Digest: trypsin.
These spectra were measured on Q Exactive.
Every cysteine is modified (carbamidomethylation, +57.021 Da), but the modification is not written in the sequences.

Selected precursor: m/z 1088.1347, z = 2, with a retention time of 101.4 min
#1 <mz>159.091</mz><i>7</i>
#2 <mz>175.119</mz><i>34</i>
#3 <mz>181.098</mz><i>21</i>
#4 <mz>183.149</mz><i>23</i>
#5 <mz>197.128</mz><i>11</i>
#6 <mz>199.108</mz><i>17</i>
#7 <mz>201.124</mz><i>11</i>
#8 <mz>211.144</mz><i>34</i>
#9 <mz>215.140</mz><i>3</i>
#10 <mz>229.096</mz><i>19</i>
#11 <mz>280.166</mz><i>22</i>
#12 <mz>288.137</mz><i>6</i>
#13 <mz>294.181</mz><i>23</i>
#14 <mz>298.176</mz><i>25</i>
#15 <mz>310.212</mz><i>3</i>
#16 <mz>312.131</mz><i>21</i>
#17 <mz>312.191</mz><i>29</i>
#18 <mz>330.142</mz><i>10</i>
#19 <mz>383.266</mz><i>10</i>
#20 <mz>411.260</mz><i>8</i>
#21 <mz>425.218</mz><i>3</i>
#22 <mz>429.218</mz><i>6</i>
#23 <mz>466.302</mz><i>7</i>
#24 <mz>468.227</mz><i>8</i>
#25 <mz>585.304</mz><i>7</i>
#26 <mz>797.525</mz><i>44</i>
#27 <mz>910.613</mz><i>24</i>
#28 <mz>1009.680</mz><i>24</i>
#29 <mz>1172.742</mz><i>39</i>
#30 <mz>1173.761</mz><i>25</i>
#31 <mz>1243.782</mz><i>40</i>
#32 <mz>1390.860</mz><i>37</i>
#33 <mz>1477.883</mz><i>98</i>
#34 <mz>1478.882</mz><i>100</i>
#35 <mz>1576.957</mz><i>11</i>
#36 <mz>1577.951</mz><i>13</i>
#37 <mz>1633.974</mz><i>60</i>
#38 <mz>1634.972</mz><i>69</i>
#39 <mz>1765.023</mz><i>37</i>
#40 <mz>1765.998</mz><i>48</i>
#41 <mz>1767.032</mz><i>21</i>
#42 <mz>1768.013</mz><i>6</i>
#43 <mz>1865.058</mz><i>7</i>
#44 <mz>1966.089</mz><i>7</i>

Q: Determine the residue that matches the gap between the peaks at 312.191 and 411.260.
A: Delta = 99.069; match: valine (V) (residue mass 99.068).

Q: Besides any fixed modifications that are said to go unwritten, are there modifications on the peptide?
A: The answer is no.

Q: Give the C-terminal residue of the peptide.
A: R (arginine).

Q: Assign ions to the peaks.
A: 175.119 (y1+) | 181.098 (internal PT-H2O) | 183.149 (a2+) | 197.128 (internal PV) | 199.108 (internal PT) | 201.124 (internal TV) | 211.144 (b2+) | 280.166 (internal PTV-H2O) | 288.137 (internal VMG) | 294.181 (b3-H2O+) | 298.176 (internal PTV) | 310.212 (internal VLP) | 312.191 (b3+) | 383.266 (a4+) | 411.260 (b4+) | 429.218 (internal PTVM) | 585.304 (internal PTVMGV) | 797.525 (y7+) | 910.613 (y8+) | 1009.680 (y9+) | 1172.742 (y10+) | 1243.782 (y11+) | 1390.860 (y12+) | 1477.883 (y13+) | 1478.882 (y13+ 13C) | 1576.957 (y14+) | 1577.951 (y14+ 13C) | 1633.974 (y15+) | 1634.972 (y15+ 13C) | 1765.023 (y16+)

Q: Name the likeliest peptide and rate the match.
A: LPTVMGVSFAYVLPVLSIIR
Estimated confidence: 0.99
Could also be: -

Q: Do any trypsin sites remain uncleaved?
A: None.